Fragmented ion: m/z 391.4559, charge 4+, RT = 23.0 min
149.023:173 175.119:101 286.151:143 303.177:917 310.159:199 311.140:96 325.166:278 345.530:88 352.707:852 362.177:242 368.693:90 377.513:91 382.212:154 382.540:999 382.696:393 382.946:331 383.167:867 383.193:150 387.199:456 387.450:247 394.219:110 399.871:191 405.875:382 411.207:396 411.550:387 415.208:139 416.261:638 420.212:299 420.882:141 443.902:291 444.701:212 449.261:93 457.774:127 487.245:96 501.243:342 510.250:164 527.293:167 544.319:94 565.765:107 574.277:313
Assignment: (-17.03)-QRDEHKIEQLQR (prob. 0.99)
Mods: cyclisation to pyroglutamate on the N-terminus; Mass error: -1.0 ppm; Share of listed intensity explained: 43%; Backbone bonds with an ion: 6 of 11; Protein: Pericentrin (Pcnt, P48725); Position in protein: 2487-2498; Protein's organism: Mus musculus; Observed mass: 1561.794 Da; Residues whose order the peaks leave open: Q1-D3, E4-H5, K6-E8
What each peak is: y2 303.18; b3 383.17; y3 416.26; p-NH3++++ 387.20; b8-H2O++ 501.24; b9++ 574.28; p-NH3++++ isotope 387.45; y4-NH3 527.29; b8++ 510.25; y2-NH3 286.15; b10+++ 420.88; y7++ 457.77; y9+++ 394.22; b9-NH3++ 565.77; y1 175.12; y4 544.32; y7-NH3++ 449.26

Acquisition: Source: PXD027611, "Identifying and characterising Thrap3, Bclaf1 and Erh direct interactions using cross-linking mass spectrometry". The sample material stems from Mus musculus. The sample: strain: mouse embryonic stem cells; material: nuclear extract; treatment: DSSO cross-linking; extract: anti-ARID1A immunoprecipitation, high-pH reversed-phase fractionated. The proteins were cleaved with trypsin. The instrument in this experiment was Orbitrap Fusion Lumos; ions were fragmented by CID.